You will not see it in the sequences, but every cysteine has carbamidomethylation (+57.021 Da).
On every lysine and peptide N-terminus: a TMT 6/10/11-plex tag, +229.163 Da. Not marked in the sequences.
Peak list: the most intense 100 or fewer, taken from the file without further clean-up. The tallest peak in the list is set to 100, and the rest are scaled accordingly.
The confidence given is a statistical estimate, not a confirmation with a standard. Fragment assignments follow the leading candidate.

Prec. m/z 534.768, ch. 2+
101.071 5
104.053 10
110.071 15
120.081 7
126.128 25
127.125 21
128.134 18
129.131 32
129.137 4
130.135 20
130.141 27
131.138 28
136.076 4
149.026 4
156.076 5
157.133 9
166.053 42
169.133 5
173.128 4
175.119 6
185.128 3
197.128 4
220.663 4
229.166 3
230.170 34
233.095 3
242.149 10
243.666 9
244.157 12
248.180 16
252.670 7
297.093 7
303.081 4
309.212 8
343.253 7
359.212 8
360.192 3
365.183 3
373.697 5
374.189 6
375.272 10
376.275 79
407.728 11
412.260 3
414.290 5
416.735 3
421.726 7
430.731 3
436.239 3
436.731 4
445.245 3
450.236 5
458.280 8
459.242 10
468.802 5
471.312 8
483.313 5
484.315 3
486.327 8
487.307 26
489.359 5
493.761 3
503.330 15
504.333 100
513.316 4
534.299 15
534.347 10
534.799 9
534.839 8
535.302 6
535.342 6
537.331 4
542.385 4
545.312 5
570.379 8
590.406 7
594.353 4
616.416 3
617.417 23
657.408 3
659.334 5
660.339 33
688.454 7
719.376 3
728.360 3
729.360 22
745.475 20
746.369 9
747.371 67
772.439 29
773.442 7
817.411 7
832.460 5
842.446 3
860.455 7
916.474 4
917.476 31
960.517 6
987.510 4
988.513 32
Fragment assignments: 104.053 -> M immonium; 126.128 -> reporter; 127.125 -> reporter; 128.134 -> reporter; 129.131 -> reporter; 129.137 -> reporter; 130.135 -> reporter; 130.141 -> reporter; 131.138 -> reporter; 166.053 -> y1; 230.170 -> cleaved tag; 233.095 -> y2-CH4SO; 297.093 -> y2; 343.253 -> b1; 414.290 -> b2; 471.312 -> b3; 542.385 -> a4; 570.379 -> b4; 657.408 -> b5; 772.439 -> b6; 773.442 -> b6 13C
Possible sequences: {"IAGVSDMM(ox)": 0.85}
Modifications: oxidation on M8
Formula: C41[13C]4H78N9[15N]O15S2
Protein: inorganic diphosphatase (DQK91_20870, A0A6M4XCM7)
Residues: 169-176
Organism: Oceanidesulfovibrio marinus
Order not shown by the fragments: none

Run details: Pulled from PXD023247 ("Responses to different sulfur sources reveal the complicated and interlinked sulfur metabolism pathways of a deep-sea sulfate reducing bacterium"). Organism of origin: Oceanidesulfovibrio marinus. The sample: run type: fraction series; strain: CS1; material: cells. The protease here was trypsin. Which instrument and fragmentation? Q Exactive Plus and HCD.